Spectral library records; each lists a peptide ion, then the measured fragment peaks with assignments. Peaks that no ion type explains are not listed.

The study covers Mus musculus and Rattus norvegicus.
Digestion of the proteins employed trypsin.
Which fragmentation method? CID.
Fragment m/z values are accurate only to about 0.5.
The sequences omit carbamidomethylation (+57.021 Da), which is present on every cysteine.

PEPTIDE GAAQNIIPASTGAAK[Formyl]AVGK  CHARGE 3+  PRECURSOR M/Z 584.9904
> 374.20:9 y4
> 530.40:25 y5
> 531.49:7 y5 iso1
> 538.31:20 b6-NH3
> 543.43:100 y12++
> 555.36:38 b6
> 556.33:13 b6 iso1
> 600.03:42 y13++
> 601.43:14 y6
> 651.42:24 b7-NH3
> 668.41:41 b7
> 669.47:16 b7 iso1
> 729.47:21 y8
> 730.49:7 y8 iso1
> 775.68:19 b17++
Estimated probability: 85%